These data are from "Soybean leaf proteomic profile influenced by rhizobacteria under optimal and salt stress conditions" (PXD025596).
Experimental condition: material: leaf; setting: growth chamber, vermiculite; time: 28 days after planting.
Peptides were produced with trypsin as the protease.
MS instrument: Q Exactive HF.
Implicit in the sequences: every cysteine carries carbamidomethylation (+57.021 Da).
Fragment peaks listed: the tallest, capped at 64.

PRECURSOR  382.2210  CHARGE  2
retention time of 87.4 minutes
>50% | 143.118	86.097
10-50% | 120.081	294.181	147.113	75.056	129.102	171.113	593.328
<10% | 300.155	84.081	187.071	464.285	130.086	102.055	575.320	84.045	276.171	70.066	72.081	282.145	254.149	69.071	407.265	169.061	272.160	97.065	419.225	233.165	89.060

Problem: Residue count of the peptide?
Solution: Its length is 7 residues.

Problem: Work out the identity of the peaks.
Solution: y1 = 147.113 | y2 = 294.181 | y3 = 407.265 | y4 = 464.285 | y5 = 593.328 | b2 = 171.113 | b3 = 300.155 | y1-H2O = 129.102 | y1-NH3 = 130.086 | y2-H2O = 276.171 | y5-H2O = 575.320 | b3-H2O = 282.145 | a2 = 143.118 | a3 = 272.160 | EG-H2O internal = 169.061 | EG internal = 187.071 | imm(E-H2O) = 84.045 | imm(K-NH3) = 84.081 | imm(L/I) = 86.097 | imm(E) = 102.055 | imm(F) = 120.081

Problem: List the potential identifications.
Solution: GIEGLFK
ID confidence: 99%

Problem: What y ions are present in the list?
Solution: y1, y2, y3, y4 and y5.